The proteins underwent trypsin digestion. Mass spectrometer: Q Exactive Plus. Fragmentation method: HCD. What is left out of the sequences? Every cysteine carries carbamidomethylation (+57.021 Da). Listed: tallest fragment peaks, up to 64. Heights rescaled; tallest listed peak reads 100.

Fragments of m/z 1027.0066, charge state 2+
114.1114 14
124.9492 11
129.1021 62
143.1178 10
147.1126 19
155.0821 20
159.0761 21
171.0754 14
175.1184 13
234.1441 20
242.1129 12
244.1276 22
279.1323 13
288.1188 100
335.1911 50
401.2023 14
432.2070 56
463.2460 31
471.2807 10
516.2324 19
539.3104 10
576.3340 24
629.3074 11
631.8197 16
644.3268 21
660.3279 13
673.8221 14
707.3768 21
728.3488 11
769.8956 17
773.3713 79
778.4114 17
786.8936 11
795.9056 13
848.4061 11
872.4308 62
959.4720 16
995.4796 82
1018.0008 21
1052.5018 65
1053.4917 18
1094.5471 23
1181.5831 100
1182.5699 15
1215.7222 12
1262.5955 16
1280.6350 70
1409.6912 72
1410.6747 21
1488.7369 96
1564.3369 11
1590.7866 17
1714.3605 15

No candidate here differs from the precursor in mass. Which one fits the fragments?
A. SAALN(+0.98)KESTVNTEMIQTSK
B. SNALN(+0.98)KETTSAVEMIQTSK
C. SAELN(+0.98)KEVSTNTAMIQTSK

Choose C, SAELN(+0.98)KEVSTNTAMIQTSK. b and y ions with a match: 9 for A, 8 for B and 21 for C.

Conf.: very strong
Fragment ions: 129.1021 -> y1-H2O; 147.1126 -> y1; 159.0761 -> b2; 234.1441 -> y2; 244.1276 -> internal N(+0.98)K; 288.1188 -> b3; 335.1911 -> y3; 401.2023 -> b4; 463.2460 -> y4; 516.2324 -> b5; 576.3340 -> y5; 629.3074 -> b12-H2O++; 631.8197 -> y12-H2O++; 644.3268 -> b6; 673.8221 -> b13++; 707.3768 -> y6; 773.3713 -> b7; 778.4114 -> y7; 872.4308 -> b8; 959.4720 -> b9; 1018.0008 -> prec-H2O++; 1094.5471 -> y10; 1181.5831 -> y11; 1280.6350 -> y12; 1409.6912 -> y13; 1590.7866 -> b15